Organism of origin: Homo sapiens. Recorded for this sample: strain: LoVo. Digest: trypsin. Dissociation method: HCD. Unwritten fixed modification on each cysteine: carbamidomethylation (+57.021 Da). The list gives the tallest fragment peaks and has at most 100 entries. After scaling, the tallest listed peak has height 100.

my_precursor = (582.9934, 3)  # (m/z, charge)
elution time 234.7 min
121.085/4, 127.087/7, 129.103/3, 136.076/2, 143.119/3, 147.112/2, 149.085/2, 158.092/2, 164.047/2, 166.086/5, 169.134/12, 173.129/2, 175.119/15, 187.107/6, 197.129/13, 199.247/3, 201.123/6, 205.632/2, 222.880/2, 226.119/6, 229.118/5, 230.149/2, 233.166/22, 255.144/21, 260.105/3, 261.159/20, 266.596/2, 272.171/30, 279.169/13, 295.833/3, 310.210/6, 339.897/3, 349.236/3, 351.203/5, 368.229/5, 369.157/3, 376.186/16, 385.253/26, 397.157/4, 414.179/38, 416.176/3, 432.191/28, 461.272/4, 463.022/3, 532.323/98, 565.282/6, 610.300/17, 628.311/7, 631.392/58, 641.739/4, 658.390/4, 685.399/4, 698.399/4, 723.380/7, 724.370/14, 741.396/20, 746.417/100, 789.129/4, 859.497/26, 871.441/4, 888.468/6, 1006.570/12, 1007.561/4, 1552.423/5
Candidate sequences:
  [+43.0058]-EMKPVIFLDVFLPR (almost certain, 99%)
Modifications: carbamylation on the N-terminus
Formula: C83H131N19O20S
Calculated mass: 1745.9538 Da
Precursor error: +2.6 ppm
Cleavages seen: 10 of 13
Measured neutral mass: 1745.958 Da
Identified fragments: y1 +R = 175.119, y2 +P = 272.171, y3 +L = 385.253, y4 +F = 532.323, y5 +V = 631.392, y6 +D = 746.417, y7 +L = 859.497, y8 +F = 1006.570, y11++ +PVI = 658.390, b3 +[+43.0058]-EMK = 432.191, b5 +PV = 628.311, b6 +I = 741.396, b7 +F = 888.468, y1-NH3 = 158.092, y2-NH3 = 255.144, y3-NH3 = 368.229, b3-H2O = 414.179, b5-H2O = 610.300, b6-H2O = 723.380, b6-NH3 = 724.370, b7-NH3 = 871.441, int(PV-CO) = 169.134, int(PV) = 197.129, int(LD-CO) = 201.123, int(LD) = 229.118, int(IF-CO) = 233.166, int(IF) = 261.159, int(PVI) = 310.210, int(FLD) = 376.186